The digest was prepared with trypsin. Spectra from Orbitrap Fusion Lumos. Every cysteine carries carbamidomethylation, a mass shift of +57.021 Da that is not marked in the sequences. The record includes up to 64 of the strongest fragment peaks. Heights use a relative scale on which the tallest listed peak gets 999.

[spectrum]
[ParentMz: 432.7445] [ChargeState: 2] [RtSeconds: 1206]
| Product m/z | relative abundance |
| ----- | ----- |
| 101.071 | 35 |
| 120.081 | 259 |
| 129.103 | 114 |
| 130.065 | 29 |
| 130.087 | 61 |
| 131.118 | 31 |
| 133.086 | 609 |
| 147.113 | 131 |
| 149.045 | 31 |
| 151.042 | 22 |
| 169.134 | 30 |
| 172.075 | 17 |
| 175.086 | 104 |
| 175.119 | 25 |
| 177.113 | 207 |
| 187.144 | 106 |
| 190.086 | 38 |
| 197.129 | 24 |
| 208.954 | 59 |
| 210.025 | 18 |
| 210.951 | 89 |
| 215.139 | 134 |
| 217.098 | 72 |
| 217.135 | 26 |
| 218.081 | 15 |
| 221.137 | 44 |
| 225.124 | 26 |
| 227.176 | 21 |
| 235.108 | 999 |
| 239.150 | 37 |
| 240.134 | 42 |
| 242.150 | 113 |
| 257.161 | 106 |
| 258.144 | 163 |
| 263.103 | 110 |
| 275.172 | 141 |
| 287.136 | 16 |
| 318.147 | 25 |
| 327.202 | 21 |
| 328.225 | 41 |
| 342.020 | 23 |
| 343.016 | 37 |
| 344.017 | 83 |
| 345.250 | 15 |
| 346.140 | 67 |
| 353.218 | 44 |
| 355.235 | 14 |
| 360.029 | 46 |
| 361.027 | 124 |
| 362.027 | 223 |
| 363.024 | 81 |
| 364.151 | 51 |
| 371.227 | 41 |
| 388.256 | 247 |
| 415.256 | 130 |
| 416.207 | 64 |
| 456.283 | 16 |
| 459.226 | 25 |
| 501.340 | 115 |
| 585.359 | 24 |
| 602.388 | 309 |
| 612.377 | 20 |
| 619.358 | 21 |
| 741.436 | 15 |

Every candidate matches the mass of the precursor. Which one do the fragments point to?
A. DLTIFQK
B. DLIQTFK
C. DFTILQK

C (DFTILQK). Count of matched b and y ions: 2 for A, 1 for B and 7 for C.

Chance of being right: 99%
Assigned peaks: a(2) at 235.108, y(5) at 602.388, imm(F) at 120.081, y(3) at 388.256, y(2)-NH3 at 258.144, y(2) at 275.172, int(TI) at 215.139, y(1) at 147.113, y(4) at 501.340, y(1)-H2O at 129.103, int(LQ) at 242.150, b(2) at 263.103, y(2)-H2O at 257.161, int(TI-CO) at 187.144, b(3)-H2O at 346.140, y(1)-NH3 at 130.087, b(3) at 364.151, int(TIL) at 328.225, y(3)-NH3 at 371.227, imm(Q) at 101.071, b(4)-H2O at 459.226, y(5)-NH3 at 585.359, int(TI-H2O) at 197.129, int(IL) at 227.176, int(TILQ) at 456.283, int(ILQ) at 355.235